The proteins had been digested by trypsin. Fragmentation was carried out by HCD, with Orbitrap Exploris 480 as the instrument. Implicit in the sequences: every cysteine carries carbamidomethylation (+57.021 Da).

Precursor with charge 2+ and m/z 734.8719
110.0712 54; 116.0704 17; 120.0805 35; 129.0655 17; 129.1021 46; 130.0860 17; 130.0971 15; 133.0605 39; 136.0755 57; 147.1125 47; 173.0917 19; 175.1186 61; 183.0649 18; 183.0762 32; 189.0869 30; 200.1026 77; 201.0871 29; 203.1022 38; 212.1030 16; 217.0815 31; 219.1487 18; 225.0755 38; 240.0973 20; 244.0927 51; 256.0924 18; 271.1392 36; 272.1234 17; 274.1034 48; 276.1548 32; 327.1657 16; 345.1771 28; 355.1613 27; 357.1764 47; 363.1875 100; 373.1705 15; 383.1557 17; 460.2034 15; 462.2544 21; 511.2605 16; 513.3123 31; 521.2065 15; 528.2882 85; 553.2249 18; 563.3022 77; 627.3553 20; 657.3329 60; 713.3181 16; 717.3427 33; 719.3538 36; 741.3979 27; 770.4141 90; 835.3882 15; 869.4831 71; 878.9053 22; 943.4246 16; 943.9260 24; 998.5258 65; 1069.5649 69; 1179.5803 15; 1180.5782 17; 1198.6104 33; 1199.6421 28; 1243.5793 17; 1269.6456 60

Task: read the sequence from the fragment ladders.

The precursor, m/z 734.8719 with charge state 2+, has neutral mass 1467.729 Da.

Start at 19.018 (water plus a proton) and follow the y series from the C-terminus:
y1 175.1186: +156.1008 = R
y? 528.2882: +353.1696 = an unread stretch
y? 657.3329: +129.0447 = E
y? 770.4141: +113.0812 = L/I
y? 869.4831: +99.0690 = V
y? 998.5258: +129.0427 = E
y? 1069.5649: +71.0391 = A
y? 1198.6104: +129.0455 = E
y? 1269.6456: +71.0352 = A
From the last y ion to the intact peptide (MH+): 199.09 = possibly A + Q

In the b series, reading runs from the N-terminus and begins at a proton (1.007):
b2 200.1026: +199.0953 = possibly A + Q
b3 271.1392: +71.0366 = A

Together the steps give [199.0953]AEAEVLE[353.1696]R, with each open stretch written as its mass. Each L may be isoleucine.

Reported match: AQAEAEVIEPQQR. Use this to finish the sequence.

The gap of 199.0953 is AQ, calculated 199.096.
The gap of 353.1696 is PQQ, calculated 353.170.
The whole peptide comes to 1467.732 Da, against 1467.729 measured.

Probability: 99%
Interpreted peaks: 175.1186 [y1], 528.2882 [y4], 657.3329 [y5], 770.4141 [y6], 869.4831 [y7], 998.5258 [y8], 1069.5649 [y9], 1198.6104 [y10], 1269.6456 [y11], 200.1026 [b2], 271.1392 [b3], 511.2605 [y4-NH3], 183.0762 [b2-NH3], 383.1557 [b4-NH3], 272.1234 [int(AEA)], 355.1613 [int(EPQ)]